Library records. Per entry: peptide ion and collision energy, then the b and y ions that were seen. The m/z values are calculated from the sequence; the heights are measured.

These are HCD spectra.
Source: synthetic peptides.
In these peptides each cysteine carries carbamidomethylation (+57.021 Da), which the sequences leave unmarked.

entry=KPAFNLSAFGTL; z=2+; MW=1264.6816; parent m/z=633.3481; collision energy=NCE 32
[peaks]
829.457 100 [b8],
1033.547 68 [b10],
976.525 67 [b9],
233.150 50 [y2],
132.102 39 [y1],
1134.594 24 [b11],
671.388 19 [b6],
758.420 19 [b7],
290.171 10 [y3],
226.155 9 [b2],
444.261 9 [b4],
558.303 7 [b5],
297.192 6 [b3],
437.239 5 [y4],
567.801 5 [b11^2],
508.277 4 [y5],
415.232 3 [b8^2],
336.197 2 [b6^2],
379.713 2 [b7^2]

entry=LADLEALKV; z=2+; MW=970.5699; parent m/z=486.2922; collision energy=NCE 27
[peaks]
787.456 100 [y7],
858.493 60 [y8],
185.128 40 [b2],
300.155 25 [b3],
246.181 21 [y2],
559.345 20 [y5],
672.429 17 [y6],
613.319 15 [b6],
430.302 12 [y4],
542.282 11 [b5],
726.403 6 [b7],
118.086 5 [y1],
359.265 5 [y3],
413.239 3 [b4],
854.498 2 [b8],
427.753 1 [b8^2]

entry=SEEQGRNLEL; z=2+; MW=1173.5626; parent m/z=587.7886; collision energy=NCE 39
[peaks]
217.082 100 [b2],
958.495 72 [y8],
701.394 66 [y6],
801.349 66 [b7],
829.453 52 [y7],
132.102 36 [y1],
687.306 20 [b6],
914.433 20 [b8],
1043.475 18 [b9],
346.124 11 [b3],
644.373 6 [y5],
401.178 3 [b7^2]

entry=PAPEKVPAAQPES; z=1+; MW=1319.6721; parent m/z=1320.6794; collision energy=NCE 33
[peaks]
622.356 100 [b6],
699.331 87 [y7],
523.287 50 [b5],
989.541 46 [b10],
332.145 32 [y3],
169.097 22 [b2],
861.483 20 [b9],
1152.589 17 [y11],
395.193 16 [b4],
798.399 11 [y8],
790.446 9 [b8],
266.150 6 [b3],
719.409 6 [b7],
1215.637 6 [b12],
460.204 5 [y4],
926.494 5 [y9]

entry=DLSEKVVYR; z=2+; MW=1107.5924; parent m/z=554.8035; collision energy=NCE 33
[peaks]
440.748 100 [y7^2],
536.319 78 [y4],
880.489 78 [y7],
229.118 71 [b2],
437.251 60 [y3],
664.414 50 [y5],
175.119 38 [y1],
497.290 34 [y8^2],
332.711 31 [y5^2],
338.182 28 [y2],
793.457 28 [y6],
316.150 22 [b3],
397.232 8 [y6^2],
672.356 5 [b6],
445.193 3 [b4],
771.425 2 [b7],
573.288 1 [b5]

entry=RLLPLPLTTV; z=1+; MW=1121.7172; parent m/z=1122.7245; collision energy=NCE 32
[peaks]
530.318 100 [y5],
593.413 45 [b5],
740.455 33 [y7],
383.277 27 [b3],
1005.646 27 [b9],
853.539 21 [y8],
904.598 16 [b8],
803.550 15 [b7],
270.192 11 [b2]

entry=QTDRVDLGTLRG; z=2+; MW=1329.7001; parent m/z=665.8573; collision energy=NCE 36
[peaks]
616.378 100 [y6],
715.337 62 [b6],
493.791 46 [y9^2],
731.405 38 [y7],
830.473 27 [y8],
503.294 22 [y5],
986.490 16 [b9],
628.341 15 [b11^2],
885.442 12 [b8],
501.242 6 [b4],
551.304 6 [y10^2],
601.828 6 [y11^2],
828.421 6 [b7],
1099.574 6 [b10],
230.114 4 [b2],
232.140 4 [y2],
345.224 4 [y3],
446.272 3 [y4]

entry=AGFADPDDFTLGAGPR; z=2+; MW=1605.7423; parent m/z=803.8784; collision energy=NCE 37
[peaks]
1145.559 100 [y11],
276.134 39 [b3],
818.452 36 [y8],
933.479 29 [y9],
457.252 21 [y5],
671.383 18 [y7],
1048.506 16 [y10],
570.336 13 [y6],
1260.585 11 [y12],
329.193 10 [y3],
400.230 5 [y4],
175.119 4 [y1],
272.172 4 [y2],
347.171 4 [b4],
573.283 4 [y11^2],
1331.623 4 [y13],
462.198 3 [b5],
129.066 2 [b2]

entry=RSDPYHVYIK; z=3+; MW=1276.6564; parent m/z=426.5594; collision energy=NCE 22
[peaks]
460.255 100 [y7^2],
359.167 73 [b3],
509.741 27 [b8^2],
428.209 23 [b7^2],
378.675 19 [b6^2],
330.197 15 [y5^2],
522.329 14 [y4],
619.283 14 [b5],
659.388 13 [y5],
147.113 11 [y1],
566.283 11 [b9^2],
456.220 10 [b4],
423.260 7 [y3],
260.197 2 [y2],
822.451 2 [y6],
411.729 1 [y6^2]

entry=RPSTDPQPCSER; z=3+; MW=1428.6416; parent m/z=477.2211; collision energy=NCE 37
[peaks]
557.268 100 [b5],
648.277 76 [y5],
551.224 16 [y4],
175.119 14 [y1],
324.642 11 [y5^2],
391.194 7 [y3],
654.321 7 [b6],
442.241 5 [b4],
782.379 5 [b7],
254.161 2 [b2],
304.162 2 [y2],
327.664 2 [b6^2],
776.336 2 [y6],
279.138 1 [b5^2]